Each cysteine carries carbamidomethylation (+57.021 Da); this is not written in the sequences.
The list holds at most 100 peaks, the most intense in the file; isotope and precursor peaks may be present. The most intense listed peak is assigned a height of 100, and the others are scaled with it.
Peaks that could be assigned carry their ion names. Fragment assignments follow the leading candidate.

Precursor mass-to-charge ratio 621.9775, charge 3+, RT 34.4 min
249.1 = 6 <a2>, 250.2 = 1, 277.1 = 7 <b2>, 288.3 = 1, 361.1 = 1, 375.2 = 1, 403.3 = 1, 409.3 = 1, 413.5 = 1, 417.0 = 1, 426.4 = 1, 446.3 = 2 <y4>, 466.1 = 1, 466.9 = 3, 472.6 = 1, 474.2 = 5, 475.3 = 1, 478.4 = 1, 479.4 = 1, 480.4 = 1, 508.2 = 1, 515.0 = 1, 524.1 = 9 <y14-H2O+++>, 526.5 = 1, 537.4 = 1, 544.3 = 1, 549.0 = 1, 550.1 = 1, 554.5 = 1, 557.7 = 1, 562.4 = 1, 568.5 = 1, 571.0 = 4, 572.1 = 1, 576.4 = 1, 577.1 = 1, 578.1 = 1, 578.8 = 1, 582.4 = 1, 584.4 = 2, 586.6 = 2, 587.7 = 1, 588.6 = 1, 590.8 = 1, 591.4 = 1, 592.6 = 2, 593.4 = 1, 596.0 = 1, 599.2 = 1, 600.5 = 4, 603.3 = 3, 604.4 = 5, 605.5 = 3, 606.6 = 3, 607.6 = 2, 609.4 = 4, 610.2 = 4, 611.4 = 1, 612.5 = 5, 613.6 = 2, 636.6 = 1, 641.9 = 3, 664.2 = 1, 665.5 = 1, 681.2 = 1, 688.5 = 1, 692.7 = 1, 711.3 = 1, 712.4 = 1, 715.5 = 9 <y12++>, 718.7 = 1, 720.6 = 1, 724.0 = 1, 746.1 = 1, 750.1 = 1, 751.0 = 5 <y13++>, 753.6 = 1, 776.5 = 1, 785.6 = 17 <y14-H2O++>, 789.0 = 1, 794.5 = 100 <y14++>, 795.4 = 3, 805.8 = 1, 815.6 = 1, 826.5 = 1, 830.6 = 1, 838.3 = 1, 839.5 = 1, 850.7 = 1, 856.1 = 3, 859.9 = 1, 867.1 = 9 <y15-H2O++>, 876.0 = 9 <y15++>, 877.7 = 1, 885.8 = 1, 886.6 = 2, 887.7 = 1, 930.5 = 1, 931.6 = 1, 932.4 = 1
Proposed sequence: LYSAFDELVDQHGLEK
Confidence: 99%
Molecular formula: C84H126N20O28
Theoretical neutral mass: 1862.9050 Da
Mass error: +3.0 ppm
Explained intensity: 59%
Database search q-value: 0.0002
Source protein: Adenylate cyclase (cya, P9WQ35)
Protein positions: 279-294
Species: Mycobacterium tuberculosis
Observed mass: 1862.911 Da

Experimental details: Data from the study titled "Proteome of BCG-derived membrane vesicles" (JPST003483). The sample under study is from Mycobacterium tuberculosis variant bovis BCG. The protein sample was treated with trypsin for digestion. Spectra were acquired on LTQ Orbitrap Velos Pro. Low-resolution MS/MS; allow 0.5 m/z on fragment masses.